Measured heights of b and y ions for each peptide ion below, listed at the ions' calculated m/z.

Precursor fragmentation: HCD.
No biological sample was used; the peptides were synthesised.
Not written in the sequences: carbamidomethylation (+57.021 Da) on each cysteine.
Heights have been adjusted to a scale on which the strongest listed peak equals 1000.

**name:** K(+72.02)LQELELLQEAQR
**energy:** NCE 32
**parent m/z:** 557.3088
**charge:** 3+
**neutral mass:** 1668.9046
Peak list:
picco 175.119: 479 <y(1)>
picco 303.178: 305 <y(2)>
picco 314.207: 392 <b(2)>
picco 316.162: 252 <y(5) 2+>
picco 342.700: 62 <b(5) 2+>
picco 372.704: 248 <y(6) 2+>
picco 374.215: 568 <y(3)>
picco 407.221: 65 <b(6) 2+>
picco 442.266: 320 <b(3)>
picco 503.257: 1000 <y(4)>
picco 571.309: 243 <b(4)>
picco 631.316: 999 <y(5)>
picco 648.856: 25 <b(10) 2+>
picco 684.393: 248 <b(5)>
picco 744.400: 766 <y(6)>
picco 813.435: 672 <b(6)>
picco 857.484: 25 <y(7)>
picco 926.519: 216 <b(7)>
picco 986.527: 61 <y(8)>
$$$$

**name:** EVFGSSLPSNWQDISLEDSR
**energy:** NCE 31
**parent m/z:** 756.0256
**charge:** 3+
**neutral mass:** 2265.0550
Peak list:
picco 175.119: 181 <y(1)>
picco 229.118: 306 <b(2)>
picco 262.151: 710 <y(2)>
picco 377.178: 175 <y(3)>
picco 433.208: 92 <b(4)>
picco 506.221: 239 <y(4)>
picco 520.240: 45 <b(5)>
picco 607.272: 59 <b(6)>
picco 619.305: 289 <y(5)>
picco 706.337: 1000 <y(6)>
picco 720.356: 145 <b(7)>
picco 773.860: 100 <y(13) 2+>
picco 817.409: 33 <b(8)>
picco 819.421: 503 <y(7)>
picco 830.402: 46 <y(14) 2+>
picco 917.434: 49 <y(16) 2+>
picco 934.448: 898 <y(8)>
picco 1018.484: 41 <b(10)>
picco 1019.479: 27 <y(18) 2+>
picco 1062.506: 334 <y(9)>
picco 1204.563: 21 <b(11)>
picco 1248.585: 108 <y(10)>
picco 1332.622: 15 <b(12)>
picco 1362.628: 12 <y(11)>
picco 1449.661: 8 <y(12)>
picco 1546.713: 20 <y(13)>
$$$$

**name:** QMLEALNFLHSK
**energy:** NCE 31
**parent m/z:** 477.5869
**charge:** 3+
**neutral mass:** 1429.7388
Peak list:
picco 147.113: 172 <y(1)>
picco 186.106: 52 <y(3) 2+>
picco 234.145: 493 <y(2)>
picco 242.648: 42 <y(4) 2+>
picco 260.106: 150 <b(2)>
picco 316.182: 131 <y(5) 2+>
picco 371.204: 884 <y(3)>
picco 373.203: 292 <y(6) 2+>
picco 429.745: 218 <y(7) 2+>
picco 465.264: 281 <y(8) 2+>
picco 484.288: 631 <y(4)>
picco 502.233: 84 <b(4)>
picco 529.785: 91 <y(9) 2+>
picco 573.270: 164 <b(5)>
picco 586.327: 92 <y(10) 2+>
picco 631.356: 720 <y(5)>
picco 642.824: 24 <b(11) 2+>
picco 686.354: 32 <b(6)>
picco 745.399: 1000 <y(6)>
picco 800.397: 12 <b(7)>
picco 858.483: 216 <y(7)>
picco 929.520: 260 <y(8)>
picco 947.466: 1 <b(8)>
picco 1058.563: 82 <y(9)>
picco 1171.647: 8 <y(10)>
$$$$

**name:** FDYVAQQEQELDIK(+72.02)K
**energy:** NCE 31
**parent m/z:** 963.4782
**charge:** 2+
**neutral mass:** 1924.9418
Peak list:
picco 147.113: 120 <y(1)>
picco 263.103: 487 <b(2)>
picco 347.229: 533 <y(2)>
picco 426.166: 1000 <b(3)>
picco 460.313: 218 <y(3)>
picco 473.266: 12 <y(7) 2+>
picco 525.234: 110 <b(4)>
picco 575.340: 302 <y(4)>
picco 596.271: 67 <b(5)>
picco 688.424: 142 <y(5)>
picco 724.330: 61 <b(6)>
picco 817.467: 159 <y(6)>
picco 832.430: 14 <y(13) 2+>
picco 890.425: 11 <b(14) 2+>
picco 981.431: 44 <b(8)>
picco 1109.490: 17 <b(9)>
picco 1202.626: 197 <y(9)>
picco 1238.532: 10 <b(10)>
picco 1330.685: 143 <y(10)>
picco 1401.722: 439 <y(11)>
picco 1500.790: 45 <y(12)>
$$$$

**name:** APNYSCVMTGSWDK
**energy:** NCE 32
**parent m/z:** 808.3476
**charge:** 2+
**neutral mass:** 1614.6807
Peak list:
picco 147.113: 1000 <y(1)>
picco 169.097: 412 <b(2)>
picco 262.140: 525 <y(2)>
picco 283.140: 239 <b(3)>
picco 446.203: 259 <b(4)>
picco 448.219: 304 <y(3)>
picco 462.218: 135 <y(8) 2+>
picco 533.235: 48 <b(5)>
picco 535.251: 178 <y(4)>
picco 592.273: 147 <y(5)>
picco 667.281: 27 <y(11) 2+>
picco 693.320: 205 <y(6)>
picco 772.829: 102 <y(13) 2+>
picco 824.361: 301 <y(7)>
picco 1024.423: 105 <b(9)>
picco 1083.460: 494 <y(9)>
picco 1170.492: 489 <y(10)>
picco 1333.555: 163 <y(11)>
picco 1354.555: 53 <b(12)>
picco 1447.598: 101 <y(12)>
picco 1469.582: 58 <b(13)>
$$$$

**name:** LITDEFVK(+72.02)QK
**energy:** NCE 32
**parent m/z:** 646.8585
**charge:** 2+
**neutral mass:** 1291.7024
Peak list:
picco 147.113: 210 <y(1)>
picco 227.175: 712 <b(2)>
picco 275.171: 147 <y(2)>
picco 328.223: 67 <b(3)>
picco 443.250: 35 <b(4)>
picco 475.287: 462 <y(3)>
picco 509.776: 16 <b(8) 2+>
picco 533.774: 10 <y(8) 2+>
picco 574.356: 312 <y(4)>
picco 590.316: 6 <y(9) 2+>
picco 721.424: 261 <y(5)>
picco 818.429: 19 <b(7)>
picco 850.467: 275 <y(6)>
picco 965.494: 350 <y(7)>
picco 1018.546: 27 <b(8)>
picco 1066.542: 1000 <y(8)>
picco 1146.604: 5 <b(9)>
picco 1179.626: 61 <y(9)>
$$$$

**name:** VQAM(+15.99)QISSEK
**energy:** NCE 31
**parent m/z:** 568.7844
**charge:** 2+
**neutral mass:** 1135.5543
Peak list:
picco 147.113: 201 <y(1)>
picco 228.134: 1000 <b(2)>
picco 276.155: 65 <y(2)>
picco 299.171: 181 <b(3)>
picco 363.187: 187 <y(3)>
picco 419.702: 67 <y(7) 2+>
picco 446.207: 51 <b(4)>
picco 450.219: 584 <y(4)>
picco 455.221: 18 <y(8) 2+>
picco 563.304: 195 <y(5)>
picco 574.265: 5 <b(5)>
picco 687.349: 30 <b(6)>
picco 691.362: 168 <y(6)>
picco 838.398: 312 <y(7)>
picco 861.413: 27 <b(8)>
picco 909.435: 940 <y(8)>
picco 1037.493: 79 <y(9)>
$$$$

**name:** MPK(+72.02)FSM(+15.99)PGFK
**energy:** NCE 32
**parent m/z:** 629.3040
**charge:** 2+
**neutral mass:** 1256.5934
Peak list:
picco 147.113: 270 <y(1)>
picco 229.101: 186 <b(2)>
picco 294.181: 91 <y(2)>
picco 332.162: 6 <b(5) 2+>
picco 351.203: 39 <y(3)>
picco 405.680: 8 <b(6) 2+>
picco 429.217: 474 <b(3)>
picco 448.255: 494 <y(4)>
picco 482.717: 2 <b(8) 2+>
picco 515.257: 90 <y(8) 2+>
picco 563.784: 1000 <y(9) 2+>
picco 576.285: 109 <b(4)>
picco 595.291: 69 <y(5)>
picco 682.323: 202 <y(6)>
picco 810.352: 79 <b(6)>
picco 829.391: 391 <y(7)>
picco 964.427: 8 <b(8)>
picco 1029.507: 214 <y(8)>
picco 1126.560: 127 <y(9)>
$$$$

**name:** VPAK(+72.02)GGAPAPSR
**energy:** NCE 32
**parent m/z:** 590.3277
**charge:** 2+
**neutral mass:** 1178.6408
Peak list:
picco 175.119: 228 <y(1)>
picco 197.128: 131 <b(2)>
picco 262.151: 30 <y(2)>
picco 268.166: 74 <b(3)>
picco 359.204: 72 <y(3)>
picco 456.749: 49 <y(9) 2+>
picco 468.282: 76 <b(4)>
picco 492.267: 27 <y(10) 2+>
picco 503.272: 68 <b(11) 2+>
picco 525.303: 25 <b(5)>
picco 527.294: 309 <y(5)>
picco 540.793: 1000 <y(11) 2+>
picco 598.331: 20 <y(6)>
picco 653.362: 10 <b(7)>
picco 655.352: 41 <y(7)>
picco 712.374: 619 <y(8)>
picco 821.452: 5 <b(9)>
picco 912.490: 161 <y(9)>
picco 918.504: 18 <b(10)>
picco 983.527: 220 <y(10)>
picco 1005.536: 11 <b(11)>
picco 1080.580: 78 <y(11)>
$$$$

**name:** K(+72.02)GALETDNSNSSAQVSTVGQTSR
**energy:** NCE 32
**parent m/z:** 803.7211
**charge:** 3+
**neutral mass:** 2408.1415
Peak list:
picco 175.119: 754 <y(1)>
picco 258.145: 17 <b(2)>
picco 262.151: 464 <y(2)>
picco 329.182: 353 <b(3)>
picco 363.199: 20 <y(3)>
picco 418.217: 58 <y(8) 2+>
picco 442.266: 202 <b(4)>
picco 491.257: 275 <y(4)>
picco 548.279: 646 <y(5)>
picco 567.299: 13 <y(11) 2+>
picco 571.309: 548 <b(5)>
picco 595.270: 222 <b(11) 2+>
picco 638.786: 23 <b(12) 2+>
picco 647.347: 259 <y(6)>
picco 654.331: 17 <y(13) 2+>
picco 672.356: 145 <b(6)>
picco 748.395: 167 <y(7)>
picco 754.869: 66 <y(15) 2+>
picco 787.383: 282 <b(7)>
picco 787.868: 62 <b(15) 2+>
picco 831.384: 16 <b(16) 2+>
picco 835.427: 1000 <y(8)>
picco 901.426: 45 <b(8)>
picco 934.495: 412 <y(9)>
picco 1062.554: 245 <y(10)>
picco 1102.501: 64 <b(10)>
picco 1133.591: 87 <y(11)>
picco 1347.602: 14 <b(13)>
$$$$

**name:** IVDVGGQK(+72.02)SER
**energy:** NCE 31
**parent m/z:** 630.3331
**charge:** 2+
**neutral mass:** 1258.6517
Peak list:
picco 175.119: 695 <y(1)>
picco 213.160: 496 <b(2)>
picco 328.187: 691 <b(3)>
picco 391.194: 179 <y(3)>
picco 435.240: 75 <b(8) 2+>
picco 466.743: 94 <y(8) 2+>
picco 478.756: 66 <b(9) 2+>
picco 591.310: 65 <y(4)>
picco 669.357: 16 <b(7)>
picco 719.368: 83 <y(5)>
picco 776.390: 257 <y(6)>
picco 833.411: 928 <y(7)>
picco 932.480: 454 <y(8)>
picco 1047.506: 1000 <y(9)>
picco 1085.547: 27 <b(10)>
picco 1146.575: 82 <y(10)>
$$$$

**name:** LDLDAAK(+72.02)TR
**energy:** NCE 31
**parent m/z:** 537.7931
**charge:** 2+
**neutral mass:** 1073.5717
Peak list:
picco 175.119: 138 <y(1)>
picco 229.118: 737 <b(2)>
picco 276.167: 158 <y(2)>
picco 309.682: 19 <y(5) 2+>
picco 342.202: 56 <b(3)>
picco 367.196: 14 <y(6) 2+>
picco 400.213: 2 <b(7) 2+>
picco 423.738: 23 <y(7) 2+>
picco 457.229: 72 <b(4)>
picco 476.283: 268 <y(3)>
picco 528.266: 16 <b(5)>
picco 547.320: 569 <y(4)>
picco 599.304: 8 <b(6)>
picco 618.357: 871 <y(5)>
picco 733.384: 1000 <y(6)>
picco 846.468: 542 <y(7)>
picco 961.495: 392 <y(8)>
$$$$

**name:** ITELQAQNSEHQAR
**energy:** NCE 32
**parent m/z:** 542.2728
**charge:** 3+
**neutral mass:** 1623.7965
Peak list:
picco 175.119: 1000 <y(1)>
picco 215.139: 337 <b(2)>
picco 246.156: 187 <y(2)>
picco 344.182: 340 <b(3)>
picco 374.215: 81 <y(3)>
picco 421.199: 23 <y(7) 2+>
picco 457.266: 35 <b(4)>
picco 485.228: 277 <y(8) 2+>
picco 520.747: 518 <y(9) 2+>
picco 584.776: 197 <y(10) 2+>
picco 585.324: 12 <b(5)>
picco 640.316: 244 <y(5)>
picco 641.318: 223 <y(11) 2+>
picco 690.331: 11 <b(12) 2+>
picco 705.840: 124 <y(12) 2+>
picco 725.850: 69 <b(13) 2+>
picco 727.348: 132 <y(6)>
picco 756.363: 183 <y(13) 2+>
picco 841.391: 400 <y(7)>
picco 969.450: 304 <y(8)>
picco 1040.487: 368 <y(9)>
picco 1168.545: 33 <y(10)>
$$$$

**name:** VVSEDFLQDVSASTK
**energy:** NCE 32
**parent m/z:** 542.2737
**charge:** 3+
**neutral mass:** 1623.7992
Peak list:
picco 147.113: 653 <y(1)>
picco 199.144: 345 <b(2)>
picco 248.160: 284 <y(2)>
picco 286.176: 147 <b(3)>
picco 296.669: 209 <y(6) 2+>
picco 335.193: 359 <y(3)>
picco 406.230: 263 <y(4)>
picco 415.219: 189 <b(4)>
picco 418.211: 108 <y(8) 2+>
picco 493.262: 570 <y(5)>
picco 530.246: 226 <b(5)>
picco 592.330: 141 <y(6)>
picco 677.314: 22 <b(6)>
picco 707.357: 1000 <y(7)>
picco 835.416: 201 <y(8)>
picco 1033.484: 207 <b(9)>
picco 1210.595: 31 <y(11)>
$$$$